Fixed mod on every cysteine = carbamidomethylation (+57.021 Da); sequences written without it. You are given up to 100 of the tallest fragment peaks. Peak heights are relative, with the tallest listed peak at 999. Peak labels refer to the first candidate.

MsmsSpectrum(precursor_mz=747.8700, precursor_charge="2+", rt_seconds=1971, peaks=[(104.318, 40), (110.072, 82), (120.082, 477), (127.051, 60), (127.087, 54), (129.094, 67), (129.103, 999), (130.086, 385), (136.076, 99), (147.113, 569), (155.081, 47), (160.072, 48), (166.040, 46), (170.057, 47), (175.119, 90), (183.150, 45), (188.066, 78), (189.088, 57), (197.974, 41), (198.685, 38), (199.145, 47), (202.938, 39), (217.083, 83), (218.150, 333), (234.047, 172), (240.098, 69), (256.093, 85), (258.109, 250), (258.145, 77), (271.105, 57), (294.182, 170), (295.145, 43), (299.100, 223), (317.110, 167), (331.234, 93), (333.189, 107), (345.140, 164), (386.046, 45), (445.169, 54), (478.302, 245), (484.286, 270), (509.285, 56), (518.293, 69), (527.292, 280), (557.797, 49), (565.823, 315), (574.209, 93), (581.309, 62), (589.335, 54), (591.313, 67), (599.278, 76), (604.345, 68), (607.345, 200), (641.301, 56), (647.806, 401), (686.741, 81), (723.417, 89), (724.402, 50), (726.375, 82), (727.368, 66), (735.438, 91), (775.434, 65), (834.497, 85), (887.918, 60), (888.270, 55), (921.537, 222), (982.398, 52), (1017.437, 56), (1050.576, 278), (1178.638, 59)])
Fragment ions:
| m/z | ion |
|---|---|
| 147.113 | y(1) +K |
| 218.150 | y(2) +A |
| 331.234 | y(3) +L |
| 478.302 | y(4) +F |
| 607.345 | y(5) +E |
| 735.438 | y(6) +K |
| 834.497 | y(7) +V |
| 921.537 | y(8) +S |
| 1050.576 | y(9) +E |
| 1178.638 | y(10) +Q |
| 188.066 | b(2) +[+43.0058]-GS |
| 317.110 | b(3) +E |
| 445.169 | b(4) +Q |
| 574.209 | b(5) +E |
| 1017.437 | b(9) |
| 129.103 | y(1)-H2O |
| 130.086 | y(1)-NH3 |
| 589.335 | y(5)-H2O |
| 581.309 | y(10)-NH3²⁺ |
| 170.057 | b(2)-H2O |
| 299.100 | b(3)-H2O |
| 160.072 | a(2) |
| 189.088 | int(SE-CO) |
| 217.083 | int(SE) |
| 240.098 | int(EQ-H2O) |
| 258.109 | int(EQ) |
| 258.145 | int(KE) |
| 345.140 | int(SEQ) |
| 518.293 | int(KEFL) |
| 120.082 | immonium F |
Call: [+43.0058]-GSEQESVKEFLAK (0.90)
Modified residues: carbamylation on the N-terminus
Molecular formula: C64H103N17O24
Precursor mass error: -7.2 ppm
Intensity explained: 60%
Cleavages seen: 11 of 12
From protein: cAMP-dependent protein kinase catalytic subunit alpha (PRKACA, P17612)
Protein positions: 10-22
Organism: Homo sapiens
Precursor neutral mass: 1493.725 Da
Residues whose order the peaks leave open: G1-S2

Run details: Sample organism: Homo sapiens. Recorded for this sample: material: lung tissue; clinical group: lung squamous cell carcinoma tumor; method: label-free LC-MS/MS, Q Exactive, basic reversed-phase fractionation; fraction: bRPLC fraction 07. Protein cleavage by trypsin. The method of fragmentation was HCD.